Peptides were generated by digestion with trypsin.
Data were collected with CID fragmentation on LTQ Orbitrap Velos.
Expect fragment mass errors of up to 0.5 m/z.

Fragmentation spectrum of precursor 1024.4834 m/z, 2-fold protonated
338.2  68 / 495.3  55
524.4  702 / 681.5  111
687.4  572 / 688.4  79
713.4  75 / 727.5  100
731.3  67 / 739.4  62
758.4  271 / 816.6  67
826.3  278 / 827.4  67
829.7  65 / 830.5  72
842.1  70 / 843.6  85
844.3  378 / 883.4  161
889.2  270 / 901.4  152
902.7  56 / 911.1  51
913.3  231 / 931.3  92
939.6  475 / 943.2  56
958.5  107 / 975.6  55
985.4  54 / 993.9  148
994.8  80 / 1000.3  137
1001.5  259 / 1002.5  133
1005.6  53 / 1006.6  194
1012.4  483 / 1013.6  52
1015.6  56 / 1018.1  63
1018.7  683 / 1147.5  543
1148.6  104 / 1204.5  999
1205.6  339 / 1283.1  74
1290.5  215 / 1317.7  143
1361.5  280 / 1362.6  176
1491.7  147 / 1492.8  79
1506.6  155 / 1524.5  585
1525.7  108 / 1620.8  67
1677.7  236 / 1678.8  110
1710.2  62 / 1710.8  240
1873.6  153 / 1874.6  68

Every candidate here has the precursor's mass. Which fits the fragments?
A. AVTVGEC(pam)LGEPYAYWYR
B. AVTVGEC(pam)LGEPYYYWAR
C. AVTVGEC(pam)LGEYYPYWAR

Result: A, AVTVGEC(pam)LGEPYAYWYR. Count the b and y ions that match: 21 for A, 15 for B and 13 for C.

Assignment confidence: good, 90%
Fragment assignments: y2 at 338.2, y3 at 524.4, y4 at 687.4, y4 isotope at 688.4, b7-H2O at 713.4, b7 at 731.3, y5 at 758.4, b8-H2O at 826.3, b8-H2O isotope at 827.4, y13-H2O++ at 830.5, b8 at 844.3, b9-H2O at 883.4, y14++ at 889.2, b9 at 901.4, y15++ at 939.6, y7-H2O at 1000.3, y7-NH3 at 1001.5, y7-NH3 isotope at 1002.5, b10-H2O at 1012.4, b10-H2O isotope at 1013.6, precursor-H2O++ at 1015.6, y7 at 1018.7, y8 at 1147.5, y8 isotope at 1148.6, y9 at 1204.5, y9 isotope at 1205.6, b12 at 1290.5, y10 at 1317.7, b13 at 1361.5, b13 isotope at 1362.6, y11 at 1491.7, y11 isotope at 1492.8, b14-H2O at 1506.6, b14 at 1524.5, b14 isotope at 1525.7, y12 at 1620.8, y13 at 1677.7, y13 isotope at 1678.8, b15 at 1710.8